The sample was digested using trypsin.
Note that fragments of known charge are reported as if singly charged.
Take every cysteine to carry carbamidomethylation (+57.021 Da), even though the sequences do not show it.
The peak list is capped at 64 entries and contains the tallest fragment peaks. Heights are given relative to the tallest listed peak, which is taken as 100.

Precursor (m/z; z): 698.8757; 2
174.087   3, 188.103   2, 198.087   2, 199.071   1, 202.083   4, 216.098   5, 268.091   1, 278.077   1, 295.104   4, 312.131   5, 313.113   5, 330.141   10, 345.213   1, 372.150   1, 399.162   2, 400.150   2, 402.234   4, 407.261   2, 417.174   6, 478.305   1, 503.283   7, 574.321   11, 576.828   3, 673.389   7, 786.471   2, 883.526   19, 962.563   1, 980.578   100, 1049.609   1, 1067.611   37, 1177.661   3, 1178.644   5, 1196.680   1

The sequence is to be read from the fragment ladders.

The 2+ precursor ion, m/z 698.8757, has neutral mass 1395.737 Da.

y series | from C-terminus | start H2O + H+ (19.018):
y? 345.213: +326.195 = an unread stretch
y? 402.234: +57.021 = G
y? 503.283: +101.049 = T
y? 574.321: +71.038 = A
y? 673.389: +99.068 = V
y? 786.471: +113.082 = L/I
y? 883.526: +97.055 = P
y? 980.578: +97.052 = P
y? 1067.611: +87.033 = S
Final y -> MH+: 329.13 = an unread stretch

For the b series, read from the N-terminus and start from a proton (1.007):
b2 202.083: +201.076 = possibly N + S
b3 330.141: +128.058 = Q
b4 417.174: +87.033 = S

What the steps support is <gap 201.076>QSPPLVATG<gap 326.195>; they leave the rest open. L stands for leucine or isoleucine, which have the same mass.

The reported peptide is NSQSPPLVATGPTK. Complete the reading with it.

201.076: NS, 201.075 by calculation
326.195: PTK, 326.195 by calculation
Calculated mass 1395.736 Da; observed 1395.737 Da.

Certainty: very high
Identified fragments: 345.21 y3 | 402.23 y4 | 503.28 y5 | 574.32 y6 | 673.39 y7 | 786.47 y8 | 883.53 y9 | 980.58 y10 | 1067.61 y11 | 202.08 b2 | 330.14 b3 | 417.17 b4 | 962.56 y10-H2O | 1049.61 y11-H2O | 1177.66 y12-H2O | 1178.64 y12-NH3 | 312.13 b3-H2O | 313.11 b3-NH3 | 399.16 b4-H2O | 400.15 b4-NH3 | 174.09 a2 | 188.10 int SQ-CO | 198.09 int SQ-H2O | 216.10 int SQ | 478.31 int PPLVA